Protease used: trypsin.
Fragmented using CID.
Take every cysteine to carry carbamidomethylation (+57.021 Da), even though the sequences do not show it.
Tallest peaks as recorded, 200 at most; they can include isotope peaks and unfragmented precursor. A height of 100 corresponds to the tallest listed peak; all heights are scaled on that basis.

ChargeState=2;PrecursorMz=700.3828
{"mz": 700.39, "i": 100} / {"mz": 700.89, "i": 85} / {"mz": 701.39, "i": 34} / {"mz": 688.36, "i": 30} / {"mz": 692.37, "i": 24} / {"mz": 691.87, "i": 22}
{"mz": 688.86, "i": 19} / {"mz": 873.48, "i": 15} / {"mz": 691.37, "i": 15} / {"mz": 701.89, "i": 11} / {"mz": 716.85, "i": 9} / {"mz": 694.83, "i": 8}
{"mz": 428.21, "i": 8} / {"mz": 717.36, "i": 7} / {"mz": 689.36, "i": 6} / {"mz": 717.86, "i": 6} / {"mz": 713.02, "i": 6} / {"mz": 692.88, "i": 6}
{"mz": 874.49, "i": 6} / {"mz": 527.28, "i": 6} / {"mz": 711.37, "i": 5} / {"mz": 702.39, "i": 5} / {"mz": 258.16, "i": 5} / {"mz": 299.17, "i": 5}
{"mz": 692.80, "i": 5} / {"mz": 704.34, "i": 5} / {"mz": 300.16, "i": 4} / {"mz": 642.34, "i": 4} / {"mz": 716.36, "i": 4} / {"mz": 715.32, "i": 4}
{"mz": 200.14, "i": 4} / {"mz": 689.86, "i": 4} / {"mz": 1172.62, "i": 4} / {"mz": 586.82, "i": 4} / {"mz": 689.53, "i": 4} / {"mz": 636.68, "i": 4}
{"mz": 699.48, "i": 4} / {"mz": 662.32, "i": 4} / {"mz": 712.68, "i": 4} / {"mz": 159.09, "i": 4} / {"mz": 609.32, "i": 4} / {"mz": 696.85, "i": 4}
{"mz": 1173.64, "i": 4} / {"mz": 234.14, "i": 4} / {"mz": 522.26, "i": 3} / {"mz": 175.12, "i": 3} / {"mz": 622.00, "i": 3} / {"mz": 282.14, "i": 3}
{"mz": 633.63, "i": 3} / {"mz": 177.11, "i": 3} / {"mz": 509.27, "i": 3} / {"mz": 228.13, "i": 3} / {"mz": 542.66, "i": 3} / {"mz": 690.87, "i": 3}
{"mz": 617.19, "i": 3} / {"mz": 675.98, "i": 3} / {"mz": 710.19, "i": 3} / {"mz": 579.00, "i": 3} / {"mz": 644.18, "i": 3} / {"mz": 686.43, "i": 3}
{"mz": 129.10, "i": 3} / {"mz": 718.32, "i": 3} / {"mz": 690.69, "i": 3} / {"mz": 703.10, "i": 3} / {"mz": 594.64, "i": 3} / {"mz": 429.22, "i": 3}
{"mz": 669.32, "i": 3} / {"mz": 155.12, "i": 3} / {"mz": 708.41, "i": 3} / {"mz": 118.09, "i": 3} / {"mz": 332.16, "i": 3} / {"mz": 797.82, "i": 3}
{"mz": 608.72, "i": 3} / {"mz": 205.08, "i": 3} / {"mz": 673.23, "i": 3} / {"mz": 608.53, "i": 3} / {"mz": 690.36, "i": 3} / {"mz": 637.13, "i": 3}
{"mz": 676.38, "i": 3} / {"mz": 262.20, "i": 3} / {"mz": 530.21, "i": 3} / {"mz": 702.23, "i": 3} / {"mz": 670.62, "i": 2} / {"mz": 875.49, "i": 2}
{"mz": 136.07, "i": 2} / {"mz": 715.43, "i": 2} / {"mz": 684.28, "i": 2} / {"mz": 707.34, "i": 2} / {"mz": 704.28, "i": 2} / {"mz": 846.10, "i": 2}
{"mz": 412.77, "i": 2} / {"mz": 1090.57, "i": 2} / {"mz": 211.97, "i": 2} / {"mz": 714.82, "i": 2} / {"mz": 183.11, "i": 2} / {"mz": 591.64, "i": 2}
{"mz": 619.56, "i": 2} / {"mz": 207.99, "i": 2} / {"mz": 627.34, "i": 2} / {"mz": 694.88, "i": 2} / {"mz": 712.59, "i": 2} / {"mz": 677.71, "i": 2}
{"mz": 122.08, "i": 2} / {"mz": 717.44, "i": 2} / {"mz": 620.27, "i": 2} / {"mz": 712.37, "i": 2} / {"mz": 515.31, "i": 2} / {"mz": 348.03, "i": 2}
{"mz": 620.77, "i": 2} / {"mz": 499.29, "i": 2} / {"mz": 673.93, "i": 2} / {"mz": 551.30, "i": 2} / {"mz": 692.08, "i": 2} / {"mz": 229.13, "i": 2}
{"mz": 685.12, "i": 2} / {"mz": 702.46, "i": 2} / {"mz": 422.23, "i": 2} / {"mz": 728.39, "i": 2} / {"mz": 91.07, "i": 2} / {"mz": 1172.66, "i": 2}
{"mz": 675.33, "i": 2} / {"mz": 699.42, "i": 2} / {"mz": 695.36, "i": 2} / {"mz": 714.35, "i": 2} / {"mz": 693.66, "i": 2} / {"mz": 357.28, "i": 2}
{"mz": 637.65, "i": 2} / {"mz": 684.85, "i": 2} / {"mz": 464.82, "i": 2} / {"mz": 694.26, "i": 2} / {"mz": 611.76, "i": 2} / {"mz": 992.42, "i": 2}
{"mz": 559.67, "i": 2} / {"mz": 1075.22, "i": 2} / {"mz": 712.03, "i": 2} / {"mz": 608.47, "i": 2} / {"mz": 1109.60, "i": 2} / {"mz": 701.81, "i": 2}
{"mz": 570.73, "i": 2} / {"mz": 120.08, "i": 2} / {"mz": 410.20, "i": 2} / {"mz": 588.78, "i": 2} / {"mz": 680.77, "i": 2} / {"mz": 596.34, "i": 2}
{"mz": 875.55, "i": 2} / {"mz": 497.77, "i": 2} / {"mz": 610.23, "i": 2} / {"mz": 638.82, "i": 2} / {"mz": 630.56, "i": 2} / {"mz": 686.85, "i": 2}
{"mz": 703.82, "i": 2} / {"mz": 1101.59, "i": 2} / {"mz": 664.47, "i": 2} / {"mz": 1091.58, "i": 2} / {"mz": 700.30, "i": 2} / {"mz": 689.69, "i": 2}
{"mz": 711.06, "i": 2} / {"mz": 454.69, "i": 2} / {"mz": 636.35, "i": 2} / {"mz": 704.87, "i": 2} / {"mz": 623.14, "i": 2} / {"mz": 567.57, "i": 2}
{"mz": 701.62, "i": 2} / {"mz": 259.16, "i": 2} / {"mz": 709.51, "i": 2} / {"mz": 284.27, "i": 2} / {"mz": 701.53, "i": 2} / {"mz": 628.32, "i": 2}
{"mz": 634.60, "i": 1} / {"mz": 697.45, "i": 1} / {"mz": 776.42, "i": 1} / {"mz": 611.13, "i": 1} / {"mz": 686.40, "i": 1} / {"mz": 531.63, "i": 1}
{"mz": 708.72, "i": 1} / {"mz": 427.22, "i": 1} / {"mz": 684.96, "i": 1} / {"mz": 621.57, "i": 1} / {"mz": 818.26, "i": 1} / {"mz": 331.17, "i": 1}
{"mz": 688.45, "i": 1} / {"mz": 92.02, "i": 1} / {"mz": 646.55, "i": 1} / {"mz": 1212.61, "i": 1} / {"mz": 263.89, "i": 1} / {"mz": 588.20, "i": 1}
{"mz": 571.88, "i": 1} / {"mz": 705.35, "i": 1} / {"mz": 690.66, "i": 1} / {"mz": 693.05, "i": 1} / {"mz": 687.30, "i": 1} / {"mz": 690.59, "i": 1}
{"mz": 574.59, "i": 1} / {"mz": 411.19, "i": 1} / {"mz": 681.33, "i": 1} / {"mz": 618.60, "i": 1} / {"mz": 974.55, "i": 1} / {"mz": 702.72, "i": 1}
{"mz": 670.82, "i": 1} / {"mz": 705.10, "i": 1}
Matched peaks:
776.42	y6
873.48	y7 +P
1101.59	y9 +EV
551.30	y9^2
1172.62	y10 +A
586.82	y10^2
636.35	y11^2 +V
228.13	b2 +QV
299.17	b3 +A
428.21	b4 +E
527.28	b5 +V
627.34	b11^2
282.14	b3-NH3
410.20	b4-H2O
411.19	b4-NH3
509.27	b5-H2O
200.14	a2
499.29	a5
691.37	parent-H2O^2
691.87	parent-NH3^2
700.39	parent^2
120.08	imm(F)
429.22	b4 iso1
692.37	parent-NH3^2 iso1
692.88	parent-NH3^2 iso2
700.89	parent^2 iso1
701.39	parent^2 iso2
874.49	y7 iso1
875.49	y7 iso2
Top hit: QVAEVPPKEFQK
Estimated confidence: 0.85
Close rivals: other (prob. 0.15)
Calculated monoisotopic mass: 1398.7507 Da | Error: +0.2 ppm | Share of listed intensity explained: 43% | Bond coverage: 7 of 11